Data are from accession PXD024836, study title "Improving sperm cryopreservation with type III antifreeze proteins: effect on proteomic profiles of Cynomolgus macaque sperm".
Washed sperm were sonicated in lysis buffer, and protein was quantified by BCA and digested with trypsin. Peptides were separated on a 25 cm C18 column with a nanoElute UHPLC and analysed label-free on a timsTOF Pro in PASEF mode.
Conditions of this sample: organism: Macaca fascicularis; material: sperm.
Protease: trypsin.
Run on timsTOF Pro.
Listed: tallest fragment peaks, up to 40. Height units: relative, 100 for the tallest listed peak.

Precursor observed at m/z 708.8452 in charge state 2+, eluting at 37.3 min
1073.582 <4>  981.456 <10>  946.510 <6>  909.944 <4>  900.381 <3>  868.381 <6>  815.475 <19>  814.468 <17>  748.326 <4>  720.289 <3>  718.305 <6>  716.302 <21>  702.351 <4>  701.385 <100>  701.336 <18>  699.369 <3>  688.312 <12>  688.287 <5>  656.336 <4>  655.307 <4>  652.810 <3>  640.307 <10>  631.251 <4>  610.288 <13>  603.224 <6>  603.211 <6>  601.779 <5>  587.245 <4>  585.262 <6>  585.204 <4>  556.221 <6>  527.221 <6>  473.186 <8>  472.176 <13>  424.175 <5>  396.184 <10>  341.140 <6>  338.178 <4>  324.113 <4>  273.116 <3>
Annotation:
701.385  y7
814.468  y8 +L
341.140  b3 +KN(-17.03)D
472.176  b4 +M
603.224  b5 +M
716.302  b6 +L
900.381  b8 +PS
324.113  b3-17
585.204  b5-18
688.312  a6
First choice: KN(-17.03)DMMLPSGALTR (less likely, 35%) or anything else (more likely than not, 65%)